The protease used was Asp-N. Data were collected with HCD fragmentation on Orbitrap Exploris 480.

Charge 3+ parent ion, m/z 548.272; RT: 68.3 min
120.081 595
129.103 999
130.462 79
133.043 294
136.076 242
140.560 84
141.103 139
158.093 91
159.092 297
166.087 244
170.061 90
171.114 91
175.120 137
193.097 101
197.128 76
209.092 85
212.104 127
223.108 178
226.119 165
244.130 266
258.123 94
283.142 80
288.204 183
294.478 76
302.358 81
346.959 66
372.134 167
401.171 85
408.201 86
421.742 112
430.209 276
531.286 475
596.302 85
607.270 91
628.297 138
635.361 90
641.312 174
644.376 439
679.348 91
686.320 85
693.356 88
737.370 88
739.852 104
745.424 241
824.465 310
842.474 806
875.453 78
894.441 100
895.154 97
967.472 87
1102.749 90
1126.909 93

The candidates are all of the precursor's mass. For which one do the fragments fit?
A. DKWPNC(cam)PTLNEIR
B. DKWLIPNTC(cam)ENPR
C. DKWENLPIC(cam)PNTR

DKWPNC(cam)PTLNEIR, candidate A. b and y ions matched in the spectrum: 11 for A, 4 for B and 3 for C.

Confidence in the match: 98%
Fragment ions:
175.120,y1
288.204,y2
531.286,y4
644.376,y5
745.424,y6
842.474,y7
421.742,y7²⁺
244.130,b2
430.209,b3
641.312,b5
401.171,b6²⁺
158.093,y1-NH3
824.465,y7-H2O
226.119,b2-H2O
212.104,int PN
372.134,int PNC(cam)
133.043,immonium C(cam)
159.092,immonium W